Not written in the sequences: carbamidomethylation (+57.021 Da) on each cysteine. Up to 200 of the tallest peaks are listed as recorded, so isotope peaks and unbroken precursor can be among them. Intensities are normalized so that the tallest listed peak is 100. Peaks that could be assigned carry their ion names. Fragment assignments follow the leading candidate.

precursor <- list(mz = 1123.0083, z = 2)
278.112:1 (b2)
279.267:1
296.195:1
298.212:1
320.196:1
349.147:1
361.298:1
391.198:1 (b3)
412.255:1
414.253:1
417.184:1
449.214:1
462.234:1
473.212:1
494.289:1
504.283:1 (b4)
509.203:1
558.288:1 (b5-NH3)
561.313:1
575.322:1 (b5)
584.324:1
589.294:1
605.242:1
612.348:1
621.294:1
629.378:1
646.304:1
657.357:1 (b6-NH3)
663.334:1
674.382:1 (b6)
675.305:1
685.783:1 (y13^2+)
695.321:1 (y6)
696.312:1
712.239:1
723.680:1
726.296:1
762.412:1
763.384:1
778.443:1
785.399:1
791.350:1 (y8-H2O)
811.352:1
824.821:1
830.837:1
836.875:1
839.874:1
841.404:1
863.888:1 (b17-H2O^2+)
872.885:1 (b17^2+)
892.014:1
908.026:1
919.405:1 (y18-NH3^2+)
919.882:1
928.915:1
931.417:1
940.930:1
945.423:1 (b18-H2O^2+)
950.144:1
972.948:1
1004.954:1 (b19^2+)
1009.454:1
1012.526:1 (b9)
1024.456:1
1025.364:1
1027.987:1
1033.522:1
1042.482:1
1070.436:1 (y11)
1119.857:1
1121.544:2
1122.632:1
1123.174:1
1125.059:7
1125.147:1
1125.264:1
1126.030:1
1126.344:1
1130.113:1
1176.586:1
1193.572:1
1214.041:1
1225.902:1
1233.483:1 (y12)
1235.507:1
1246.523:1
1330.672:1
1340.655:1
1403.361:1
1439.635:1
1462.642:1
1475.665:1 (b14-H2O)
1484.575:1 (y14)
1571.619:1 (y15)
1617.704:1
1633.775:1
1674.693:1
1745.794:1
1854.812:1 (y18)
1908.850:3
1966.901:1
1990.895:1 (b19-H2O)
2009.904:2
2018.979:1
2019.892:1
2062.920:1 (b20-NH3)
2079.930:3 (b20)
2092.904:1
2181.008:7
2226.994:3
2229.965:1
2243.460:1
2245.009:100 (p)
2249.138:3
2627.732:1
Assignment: YNLIAVSNHYGGM[Oxidation]GGGHYTAF - 0.55

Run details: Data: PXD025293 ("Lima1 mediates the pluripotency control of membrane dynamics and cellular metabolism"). This sample is of Mus musculus origin. Conditions of this sample: treatment: proximity-dependent biotinylation of Lima1 interactors; extract: anti-biotin antibody enrichment of biotinylated peptides. The digestion used trypsin. Acquisition instrument: timsTOF Pro. The peak lists were processed by MaxQuant, which moves fragments of known charge to their 1+ m/z.